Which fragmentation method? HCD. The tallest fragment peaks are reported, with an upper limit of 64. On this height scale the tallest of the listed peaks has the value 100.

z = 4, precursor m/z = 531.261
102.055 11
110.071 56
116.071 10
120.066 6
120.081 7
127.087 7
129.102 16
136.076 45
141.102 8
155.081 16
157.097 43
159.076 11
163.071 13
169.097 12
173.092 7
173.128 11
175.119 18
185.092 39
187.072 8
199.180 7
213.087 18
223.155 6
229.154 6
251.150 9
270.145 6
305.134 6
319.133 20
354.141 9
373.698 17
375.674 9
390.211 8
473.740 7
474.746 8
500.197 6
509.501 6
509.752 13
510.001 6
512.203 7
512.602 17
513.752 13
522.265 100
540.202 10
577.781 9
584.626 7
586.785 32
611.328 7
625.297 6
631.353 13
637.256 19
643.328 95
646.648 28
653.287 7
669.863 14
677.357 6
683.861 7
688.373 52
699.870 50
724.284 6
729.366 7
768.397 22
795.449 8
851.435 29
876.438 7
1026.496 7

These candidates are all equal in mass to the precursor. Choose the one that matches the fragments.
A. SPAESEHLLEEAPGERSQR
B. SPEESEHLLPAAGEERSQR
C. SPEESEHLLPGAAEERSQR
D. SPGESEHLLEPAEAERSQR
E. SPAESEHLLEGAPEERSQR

Chosen: D (SPGESEHLLEPAEAERSQR). b and y ions matched: 4 for A, 4 for B, 5 for C, 15 for D and 4 for E.

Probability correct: 99%
What each peak is: {"102.055": "Imm-E", "110.071": "Imm-H", "127.087": "PG-CO internal", "141.102": "PA-CO internal", "155.081": "PG internal", "157.097": "a2", "159.076": "GE-CO internal", "169.097": "PA internal", "175.119": "y1", "185.092": "b2", "187.072": "GE internal", "223.155": "HL-CO internal", "251.150": "HL internal", "354.141": "SEH internal", "373.698": "y6^2", "390.211": "y3", "473.740": "y8^2", "500.197": "PGESE internal", "509.501": "y18^4", "509.752": "y18^4 13C", "510.001": "y18^4 13C2", "512.602": "y13^3", "513.752": "y9-NH3^2", "522.265": "y9^2", "577.781": "y10-H2O^2", "584.626": "y15^3", "586.785": "y10^2", "637.256": "PGESEH internal", "643.328": "y11^2", "646.648": "y17^3", "699.870": "y12^2", "724.284": "b7", "729.366": "y6-NH3", "768.397": "y13^2", "876.438": "y15^2", "1026.496": "y9-NH3"}